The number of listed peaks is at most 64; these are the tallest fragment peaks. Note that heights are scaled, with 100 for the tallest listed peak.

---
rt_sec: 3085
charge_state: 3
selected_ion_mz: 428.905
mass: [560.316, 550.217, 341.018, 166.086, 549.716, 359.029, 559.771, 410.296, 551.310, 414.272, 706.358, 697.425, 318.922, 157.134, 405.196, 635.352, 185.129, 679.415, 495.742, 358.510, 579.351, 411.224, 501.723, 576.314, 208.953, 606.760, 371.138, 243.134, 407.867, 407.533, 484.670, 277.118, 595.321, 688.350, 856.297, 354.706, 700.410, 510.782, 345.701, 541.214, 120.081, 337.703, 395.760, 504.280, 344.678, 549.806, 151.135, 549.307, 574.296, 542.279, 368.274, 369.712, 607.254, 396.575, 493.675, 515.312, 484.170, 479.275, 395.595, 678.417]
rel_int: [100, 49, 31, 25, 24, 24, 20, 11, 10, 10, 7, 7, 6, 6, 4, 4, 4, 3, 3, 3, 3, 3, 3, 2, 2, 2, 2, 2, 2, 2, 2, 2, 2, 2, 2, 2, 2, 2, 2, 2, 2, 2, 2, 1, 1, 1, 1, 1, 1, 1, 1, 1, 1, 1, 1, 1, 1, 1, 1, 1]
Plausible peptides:
  KYMPSVKVSVF (confidence 90%)
Theoretical neutral mass: 1283.6948 Da | Matched intensity: 40% | Bond coverage: 4 of 10 | Protein match: ATP-dependent RNA helicase DDX39A (DDX39A, O00148) | Protein positions: 137-147 | Residues the ladder does not order: K1-S5, K7-S9
Matched peaks:
m/z 560.316: b10++
m/z 166.086: y1
m/z 551.310: b10-H2O++
m/z 414.272: int(SVKV)
m/z 706.358: b6
m/z 405.196: b3-H2O
m/z 579.351: y5
m/z 688.350: b6-H2O
m/z 510.782: b9++
m/z 120.081: F immonium
m/z 344.678: b6-H2O++
m/z 678.417: y6

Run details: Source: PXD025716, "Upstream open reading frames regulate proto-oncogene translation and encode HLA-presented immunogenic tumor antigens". The sample analysed here came from Homo sapiens. Sample conditions: material: CD34-enriched hematopoietic progenitor cells from mobilized blood; clinical group: benign (no hematological malignancy); extract: HLA class I peptides (W6/32 immunoaffinity); method: nano-LC-MS/MS, Orbitrap Fusion Lumos, CID, positive. Measurement was carried out with no protease digestion. Fragmentation: CID.